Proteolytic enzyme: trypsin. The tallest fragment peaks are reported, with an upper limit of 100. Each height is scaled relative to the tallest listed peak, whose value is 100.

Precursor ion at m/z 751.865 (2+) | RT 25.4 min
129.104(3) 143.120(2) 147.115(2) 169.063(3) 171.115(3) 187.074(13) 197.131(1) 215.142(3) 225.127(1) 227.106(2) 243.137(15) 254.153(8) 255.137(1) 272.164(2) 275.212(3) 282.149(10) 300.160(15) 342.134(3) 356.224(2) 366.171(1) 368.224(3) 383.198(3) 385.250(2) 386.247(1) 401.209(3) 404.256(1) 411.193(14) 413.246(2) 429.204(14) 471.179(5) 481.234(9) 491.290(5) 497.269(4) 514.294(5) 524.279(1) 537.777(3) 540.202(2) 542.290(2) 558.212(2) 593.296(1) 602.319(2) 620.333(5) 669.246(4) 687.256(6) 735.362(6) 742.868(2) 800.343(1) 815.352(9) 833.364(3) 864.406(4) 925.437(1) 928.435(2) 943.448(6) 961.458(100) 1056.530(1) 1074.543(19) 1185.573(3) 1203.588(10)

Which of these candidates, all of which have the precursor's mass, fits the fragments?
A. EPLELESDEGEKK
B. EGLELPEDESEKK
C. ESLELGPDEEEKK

B
b and y ion matches: 4 for A, 16 for B and 3 for C.

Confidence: 0.99
Peak labels: 129.104 -> y1-H2O, 143.120 -> int(GL-CO), 147.115 -> y1, 169.063 -> b2-H2O, 171.115 -> int(GL), 187.074 -> b2, 215.142 -> int(LE-CO), 225.127 -> int(LE-H2O), 227.106 -> int(PE), 243.137 -> int(LE), 272.164 -> a3, 275.212 -> y2, 282.149 -> b3-H2O, 300.160 -> b3, 342.134 -> int(PED), 356.224 -> int(LEL), 386.247 -> y3-H2O, 401.209 -> a4, 404.256 -> y3, 411.193 -> b4-H2O, 413.246 -> int(GLEL), 429.204 -> b4, 471.179 -> int(PEDE), 481.234 -> y8++, 491.290 -> y4, 514.294 -> a5, 524.279 -> b5-H2O, 537.777 -> y9++, 542.290 -> b5, 558.212 -> int(PEDES), 593.296 -> y10-H2O++, 602.319 -> y5-H2O, 620.333 -> y5, 687.256 -> int(PEDESE), 735.362 -> y6, 742.868 -> precursor-H2O++, 864.406 -> y7, 943.448 -> y8-H2O, 961.458 -> y8, 1056.530 -> y9-H2O, 1074.543 -> y9, 1185.573 -> y10-H2O, 1203.588 -> y10